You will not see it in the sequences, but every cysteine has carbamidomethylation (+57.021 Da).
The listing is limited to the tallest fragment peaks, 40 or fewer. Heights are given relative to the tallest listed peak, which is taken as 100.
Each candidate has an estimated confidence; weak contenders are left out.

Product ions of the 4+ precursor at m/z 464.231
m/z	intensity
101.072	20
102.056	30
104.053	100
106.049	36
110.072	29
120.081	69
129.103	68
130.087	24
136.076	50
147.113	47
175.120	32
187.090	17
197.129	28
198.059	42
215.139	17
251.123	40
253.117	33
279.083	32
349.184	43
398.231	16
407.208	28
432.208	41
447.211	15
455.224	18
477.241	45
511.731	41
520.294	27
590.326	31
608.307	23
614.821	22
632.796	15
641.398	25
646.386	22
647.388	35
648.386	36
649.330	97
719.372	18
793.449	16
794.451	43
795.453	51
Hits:
1) HKDEAPSQELELQSSR (probable)
Elemental formula: C76H124N24O30
Backbone bonds with an ion: 7 of 15
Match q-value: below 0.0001
Protein match: Supervillin (Svil, Q8K4L3)
Position in protein: 523-538
Order taken from the database: H1-Q8
Peak labels:
imm. Q 101.072
imm. E 102.056
imm. H 110.072
y1 175.120
y3 349.184
b8^2 447.211
y4 477.241
b9^2 511.731
y5 590.326
b11^2 632.796
y6 719.372

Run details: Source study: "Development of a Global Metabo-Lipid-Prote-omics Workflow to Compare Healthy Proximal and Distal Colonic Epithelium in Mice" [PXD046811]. Material from Mus musculus was analysed. The sample: genotype: wild type; health: healthy. Proteolysis was carried out with trypsin. Instrument = Q Exactive HF-X; fragmentation = HCD.